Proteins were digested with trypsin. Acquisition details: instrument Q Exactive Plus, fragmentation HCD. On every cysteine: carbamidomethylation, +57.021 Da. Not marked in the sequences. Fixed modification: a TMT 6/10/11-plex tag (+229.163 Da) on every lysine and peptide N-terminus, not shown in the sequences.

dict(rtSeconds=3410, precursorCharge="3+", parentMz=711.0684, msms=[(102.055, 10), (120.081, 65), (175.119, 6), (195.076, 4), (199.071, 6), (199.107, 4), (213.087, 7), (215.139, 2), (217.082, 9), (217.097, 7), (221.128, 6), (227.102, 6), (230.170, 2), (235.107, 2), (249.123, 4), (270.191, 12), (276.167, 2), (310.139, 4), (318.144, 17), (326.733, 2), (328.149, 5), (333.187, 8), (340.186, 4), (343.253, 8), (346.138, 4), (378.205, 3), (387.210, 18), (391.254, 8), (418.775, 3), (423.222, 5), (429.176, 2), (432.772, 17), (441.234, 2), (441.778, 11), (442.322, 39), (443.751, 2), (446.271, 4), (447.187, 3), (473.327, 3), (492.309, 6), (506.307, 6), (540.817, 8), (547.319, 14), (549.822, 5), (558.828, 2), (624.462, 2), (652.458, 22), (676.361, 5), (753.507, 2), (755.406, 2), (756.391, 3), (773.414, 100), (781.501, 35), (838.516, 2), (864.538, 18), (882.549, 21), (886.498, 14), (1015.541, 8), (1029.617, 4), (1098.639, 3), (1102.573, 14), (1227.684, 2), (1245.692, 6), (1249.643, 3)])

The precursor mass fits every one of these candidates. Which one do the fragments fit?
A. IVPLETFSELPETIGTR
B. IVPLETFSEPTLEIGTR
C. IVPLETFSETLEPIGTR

A
Matched b and y ions by option: 20 for A, 16 for B and 16 for C.

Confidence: high, 99%
Peaks accounted for: 102.055 immonium E | 120.081 immonium F | 175.119 y1 | 199.071 internal-SE-H2O | 199.107 internal-PE-CO | 215.139 internal-TI | 217.082 internal-SE | 217.097 internal-FS-H2O | 221.128 internal-TF-CO | 227.102 internal-PE | 230.170 intact tag | 235.107 internal-FS | 249.123 internal-TF | 276.167 y2 | 310.139 internal-PET-H2O | 328.149 internal-PET | 333.187 y3 | 340.186 internal-PLE | 343.253 b1 | 378.205 y7-H2O++ | 387.210 y7++ | 441.234 internal-PLET | 442.322 b2 | 443.751 y8++ | 446.271 y4 | 547.319 y5 | 624.462 a4 | 652.458 b4 | 676.361 y6 | 753.507 a5 | 755.406 y7-H2O | 756.391 y7-NH3 | 773.414 y7 | 781.501 b5 | 864.538 b6-H2O | 882.549 b6 | 886.498 y8 | 1015.541 y9 | 1029.617 b7 | 1098.639 b8-H2O | 1102.573 y10 | 1227.684 b9-H2O | 1245.692 b9 | 1249.643 y11